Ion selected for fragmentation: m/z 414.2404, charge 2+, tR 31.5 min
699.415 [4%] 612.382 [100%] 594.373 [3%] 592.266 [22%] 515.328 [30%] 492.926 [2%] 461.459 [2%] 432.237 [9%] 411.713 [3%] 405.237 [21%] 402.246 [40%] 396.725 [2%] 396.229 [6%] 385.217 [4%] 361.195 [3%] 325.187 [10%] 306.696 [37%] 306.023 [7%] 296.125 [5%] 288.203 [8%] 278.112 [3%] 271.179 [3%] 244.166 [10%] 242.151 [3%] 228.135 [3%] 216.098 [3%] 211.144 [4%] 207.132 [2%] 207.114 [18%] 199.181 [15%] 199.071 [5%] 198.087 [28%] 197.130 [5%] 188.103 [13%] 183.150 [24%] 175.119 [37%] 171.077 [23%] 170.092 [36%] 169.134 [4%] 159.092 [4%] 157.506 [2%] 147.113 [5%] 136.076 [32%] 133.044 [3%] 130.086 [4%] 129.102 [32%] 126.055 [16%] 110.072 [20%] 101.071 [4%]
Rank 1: QSPINIR
Confidence: secure, 99%
Other possibilities: none in contention
Theoretical neutral mass: 826.4661 Da | Error: +0.2 ppm | Bond coverage: 6 of 6 | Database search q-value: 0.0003 | Species: Homo sapiens
Labelled peaks: 175.119 y1, 288.203 y2, 402.246 y3, 515.328 y4, 612.382 y5, 306.696 y5^2, 699.415 y6, 216.098 b2, 271.179 y2-17, 385.217 y3-17, 198.087 b2-18, 199.071 b2-17, 296.125 b3-17, 101.071 a1, 188.103 a2, 405.237 parent-18^2, 183.150 internal PI-28, 211.144 internal PI, 228.135 internal IN, 325.187 internal PIN

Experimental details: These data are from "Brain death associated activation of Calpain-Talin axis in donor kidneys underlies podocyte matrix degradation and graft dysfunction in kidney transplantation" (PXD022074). The origin of the sample is Homo sapiens. Sample details: run type: fraction series; material: kidney cortex biopsy, pooled; fraction: gel slice 17. For digestion, trypsin was used. Note that the instrument was Q Exactive HF.